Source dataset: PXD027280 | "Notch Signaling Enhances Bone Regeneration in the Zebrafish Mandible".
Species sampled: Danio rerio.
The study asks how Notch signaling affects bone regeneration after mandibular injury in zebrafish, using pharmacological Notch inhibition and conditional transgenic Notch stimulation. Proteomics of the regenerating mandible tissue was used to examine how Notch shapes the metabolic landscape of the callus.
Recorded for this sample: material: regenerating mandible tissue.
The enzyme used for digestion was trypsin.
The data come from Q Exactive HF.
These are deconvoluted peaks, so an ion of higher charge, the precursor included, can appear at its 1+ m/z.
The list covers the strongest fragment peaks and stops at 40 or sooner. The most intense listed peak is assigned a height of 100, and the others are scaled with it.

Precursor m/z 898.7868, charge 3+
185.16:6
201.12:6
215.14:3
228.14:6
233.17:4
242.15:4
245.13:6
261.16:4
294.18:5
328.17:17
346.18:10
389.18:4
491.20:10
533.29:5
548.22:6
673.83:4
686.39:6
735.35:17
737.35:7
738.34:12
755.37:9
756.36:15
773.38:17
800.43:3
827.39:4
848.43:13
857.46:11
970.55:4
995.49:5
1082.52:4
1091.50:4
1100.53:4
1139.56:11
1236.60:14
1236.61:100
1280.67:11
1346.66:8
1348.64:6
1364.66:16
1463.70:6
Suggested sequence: QQTTNTVPFTLVQPGSFISDVC[+57.0215]VR [90%]
Mods: carbamidomethylation on C22
Precursor error: -3.6 ppm
Intensity explained: 74%
Bond coverage: 10 of 23
Taxon: Danio rerio
Neutral mass: 2693.339 Da
Order taken from the database: Q1-V7, P8-L11, S19-D20, V21-R24
Peaks accounted for: 201.12 internal-TV, 215.14 internal-TL, 228.14 internal-VQ, 233.17 internal-FI-CO, 245.13 internal-PF, 261.16 internal-FI, 328.17 internal-PFT-H2O, 346.18 internal-PFT, 389.18 internal-PGSF, 533.29 y4, 673.83 y12-H2O^2, 686.39 internal-PFTLVQ, 735.35 y6, 755.37 b7-H2O, 756.36 b7-NH3, 773.38 b7, 848.43 y7, 995.49 y8, 1082.52 y9, 1100.53 b10-H2O, 1139.56 y10, 1236.61 y11, 1346.66 y12-H2O, 1364.66 y12, 1463.70 y13